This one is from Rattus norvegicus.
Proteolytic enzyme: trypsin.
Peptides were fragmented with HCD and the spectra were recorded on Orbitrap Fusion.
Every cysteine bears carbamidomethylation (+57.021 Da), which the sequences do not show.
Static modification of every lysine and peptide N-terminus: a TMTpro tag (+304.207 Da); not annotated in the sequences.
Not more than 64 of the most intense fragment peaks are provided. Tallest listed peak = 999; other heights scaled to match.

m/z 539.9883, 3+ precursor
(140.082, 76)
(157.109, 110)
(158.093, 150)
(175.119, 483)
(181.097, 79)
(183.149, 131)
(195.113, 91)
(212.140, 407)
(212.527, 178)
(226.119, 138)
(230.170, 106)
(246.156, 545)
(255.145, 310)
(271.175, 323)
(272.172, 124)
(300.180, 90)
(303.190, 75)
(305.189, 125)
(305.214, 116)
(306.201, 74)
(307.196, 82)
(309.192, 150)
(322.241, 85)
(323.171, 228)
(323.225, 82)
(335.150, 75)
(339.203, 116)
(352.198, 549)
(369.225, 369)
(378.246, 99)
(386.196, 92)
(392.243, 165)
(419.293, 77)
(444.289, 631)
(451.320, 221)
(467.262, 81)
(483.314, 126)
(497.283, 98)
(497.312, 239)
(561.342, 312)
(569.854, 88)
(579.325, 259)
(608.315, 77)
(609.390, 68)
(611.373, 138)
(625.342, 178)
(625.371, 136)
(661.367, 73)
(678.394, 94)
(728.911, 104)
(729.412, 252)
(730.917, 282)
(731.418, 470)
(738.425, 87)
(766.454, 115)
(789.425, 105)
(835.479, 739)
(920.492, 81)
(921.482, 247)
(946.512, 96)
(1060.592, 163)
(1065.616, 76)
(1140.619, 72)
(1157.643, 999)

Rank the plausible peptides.
RPPQPIQQPPR
Reliability: 0.99

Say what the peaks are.
- y1, 175.119
- y2, 272.172
- y3, 369.225
- y4, 497.283
- y5, 625.342
- y6, 738.425
- y7, 835.479
- y9, 1060.592
- y10, 1157.643
- y10^2, 579.325
- b4^2, 392.243
- b6^2, 497.312
- b7^2, 561.342
- b8^2, 625.371
- y1-H2O, 157.109
- y1-NH3, 158.093
- y2-NH3, 255.145
- y3-NH3, 352.198
- y5-NH3, 608.315
- y8-NH3, 946.512
- y10-NH3, 1140.619
- b2-NH3^2, 271.175
- b4-NH3, 766.454
- internal-PP, 195.113
- internal-PQ, 226.119
- internal-PPQ, 323.171
- internal-QPI, 339.203
- internal-QPIQ, 467.262
- internal-PPQPIQ, 661.367
- intact tag, 305.214

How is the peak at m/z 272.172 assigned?
At m/z 272.172 the ion is y2, which denotes the last 2 residues (PR), charge 1+.

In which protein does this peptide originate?
Disintegrin and metalloproteinase domain-containing protein 10 (Adam10, Q10743), residues 725 to 735.